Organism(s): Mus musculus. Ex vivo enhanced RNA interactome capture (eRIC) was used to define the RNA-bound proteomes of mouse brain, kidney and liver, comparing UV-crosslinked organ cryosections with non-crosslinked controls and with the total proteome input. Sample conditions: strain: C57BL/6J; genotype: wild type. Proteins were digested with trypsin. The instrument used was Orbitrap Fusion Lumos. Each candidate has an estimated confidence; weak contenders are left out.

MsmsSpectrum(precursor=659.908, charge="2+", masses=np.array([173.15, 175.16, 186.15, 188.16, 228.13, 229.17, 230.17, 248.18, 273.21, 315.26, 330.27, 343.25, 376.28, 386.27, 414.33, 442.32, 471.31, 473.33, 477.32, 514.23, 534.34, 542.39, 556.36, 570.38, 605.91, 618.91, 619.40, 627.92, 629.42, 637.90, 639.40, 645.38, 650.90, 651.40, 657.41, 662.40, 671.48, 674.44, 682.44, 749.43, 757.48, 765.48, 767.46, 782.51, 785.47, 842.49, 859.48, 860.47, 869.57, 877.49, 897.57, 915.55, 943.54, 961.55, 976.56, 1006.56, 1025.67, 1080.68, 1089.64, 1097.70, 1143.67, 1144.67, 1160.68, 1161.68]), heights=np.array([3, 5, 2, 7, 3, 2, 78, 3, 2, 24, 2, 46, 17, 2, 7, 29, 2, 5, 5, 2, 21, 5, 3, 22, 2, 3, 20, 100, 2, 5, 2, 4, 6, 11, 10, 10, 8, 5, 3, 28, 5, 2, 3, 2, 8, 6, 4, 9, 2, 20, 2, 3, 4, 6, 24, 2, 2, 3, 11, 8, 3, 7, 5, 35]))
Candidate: [TMT6plex]-LVQSQGTK[TMT6plex]
Probability: 0.99
Mods: a TMT 6/10/11-plex tag on the N-terminus and a TMT 6/10/11-plex tag on K8 | Bond coverage: 7 of 7 | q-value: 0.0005 | Source protein: Probable helicase with zinc finger domain (Helz, Q6DFV5) | Residues: 544-551 | Precursor neutral mass: 1317.801 Da | Residues whose order the peaks leave open: none
What each peak is: 228.13 internal VQ | 230.17 cleaved tag | 315.26 a1 | 343.25 b1 | 376.28 y1 | 414.33 a2 | 442.32 b2 | 477.32 y2 | 534.34 y3 | 542.39 a3 | 570.38 b3 | 629.42 a4 | 639.40 b4-H2O | 645.38 y4-NH3 | 650.90 precursor-H2O^2 | 651.40 precursor-NH3^2 | 657.41 b4 | 662.40 y4 | 749.43 y5 | 757.48 a5 | 767.46 b5-H2O | 785.47 b5 | 842.49 b6 | 859.48 y6-H2O | 860.47 y6-NH3 | 877.49 y6 | 915.55 a7 | 943.54 b7 | 976.56 y7